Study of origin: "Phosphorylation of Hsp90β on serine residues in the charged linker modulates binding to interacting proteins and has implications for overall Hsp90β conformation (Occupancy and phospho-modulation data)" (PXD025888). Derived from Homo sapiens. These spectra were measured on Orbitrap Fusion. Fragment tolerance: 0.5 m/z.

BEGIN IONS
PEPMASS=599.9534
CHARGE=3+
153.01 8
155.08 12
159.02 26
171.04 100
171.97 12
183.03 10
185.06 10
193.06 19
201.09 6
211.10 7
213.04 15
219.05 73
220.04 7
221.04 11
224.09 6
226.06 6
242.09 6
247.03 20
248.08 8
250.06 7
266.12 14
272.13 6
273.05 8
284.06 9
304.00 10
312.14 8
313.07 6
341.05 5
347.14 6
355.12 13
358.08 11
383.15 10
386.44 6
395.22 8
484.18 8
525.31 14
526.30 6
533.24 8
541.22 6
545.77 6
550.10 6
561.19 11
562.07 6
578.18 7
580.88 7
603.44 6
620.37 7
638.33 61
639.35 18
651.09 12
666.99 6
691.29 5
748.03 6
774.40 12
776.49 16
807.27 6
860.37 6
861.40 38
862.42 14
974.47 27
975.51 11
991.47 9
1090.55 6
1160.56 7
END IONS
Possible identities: {"DMGYGNWISK[Label:13C(6)15N(2)]PQEEK[Label:13C(6)15N(2)]": "99%"}
Formula: C66[13C]12H116N16[15N]4O26S | Calculated monoisotopic mass: 1796.8374 Da | Intensity explained: 45% | Source protein: Double-stranded RNA-specific adenosine deaminase (ADAR, P55265) | Position in protein: 1205-1219 | Protein's organism: Homo sapiens | Residues the ladder does not order: D1-M2, Y4-W7, Q12-E13
Fragment assignments: [(155.08, "y1"), (159.02, "imm W"), (219.05, "a2"), (247.03, "b2"), (266.12, "y2-H2O"), (284.06, "y2"), (304.00, "b3"), (395.22, "y3-H2O"), (541.22, "y4"), (638.33, "y5"), (639.35, "y5+i"), (748.03, "y12^2"), (774.40, "y6"), (776.49, "y13^2"), (807.27, "b7-NH3"), (861.40, "y7"), (862.42, "y7+i"), (974.47, "y8"), (975.51, "y8+i")]